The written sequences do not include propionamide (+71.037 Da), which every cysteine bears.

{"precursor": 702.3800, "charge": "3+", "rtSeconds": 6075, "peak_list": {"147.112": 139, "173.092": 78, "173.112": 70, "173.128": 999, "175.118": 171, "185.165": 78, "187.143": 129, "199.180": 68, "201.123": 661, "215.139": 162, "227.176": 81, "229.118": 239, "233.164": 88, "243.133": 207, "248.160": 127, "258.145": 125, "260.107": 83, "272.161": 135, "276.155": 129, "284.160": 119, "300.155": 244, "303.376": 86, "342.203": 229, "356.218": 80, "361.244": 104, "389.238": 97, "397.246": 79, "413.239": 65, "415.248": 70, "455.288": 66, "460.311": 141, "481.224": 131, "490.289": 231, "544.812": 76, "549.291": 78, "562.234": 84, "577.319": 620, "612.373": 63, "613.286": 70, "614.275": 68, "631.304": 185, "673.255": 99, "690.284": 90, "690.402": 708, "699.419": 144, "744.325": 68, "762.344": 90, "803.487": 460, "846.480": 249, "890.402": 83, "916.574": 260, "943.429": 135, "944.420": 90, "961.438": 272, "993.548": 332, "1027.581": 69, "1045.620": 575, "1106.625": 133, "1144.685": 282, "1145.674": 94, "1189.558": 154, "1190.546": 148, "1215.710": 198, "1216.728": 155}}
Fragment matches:
147.112  y1
173.092  int AT
173.128  a2
187.143  int TL-CO
199.180  int LL-CO
201.123  b2
215.139  int TL
227.176  int LL
229.118  int VE
243.133  int EL
258.145  y2-H2O
260.107  int MQ
272.161  b3
276.155  y2
300.155  int AVE
342.203  int VEL
356.218  int ELL
389.238  y3
413.239  int AVEL
455.288  int VELL
490.289  y4
577.319  y5
613.286  b7-H2O
614.275  b7-NH3
631.304  b7
690.402  y6
744.325  b8-H2O
762.344  b8
803.487  y7
890.402  b9
916.574  y8
943.429  b10-H2O
944.420  b10-NH3
961.438  b10
1045.620  y9
1144.685  y10
1189.558  b12
1215.710  y11
Putative IDs: {"TVATSGNMQAVELLLSTLEK": "99%"}
Mods: none; Elemental formula: C90H157N23O32S; Theoretical neutral mass: 2104.1086 Da; Mass error: +4.6 ppm; Matched intensity: 74%; Bonds covered: 15 of 19; From protein: Interferon-induced helicase C domain-containing protein 1 (IFIH1, Q9BYX4); Stretches of unproven order: T1-V2, T4-N7

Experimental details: Organism of origin: Homo sapiens. Cleavage enzyme: trypsin. Acquisition details: instrument Q Exactive HF, fragmentation HCD.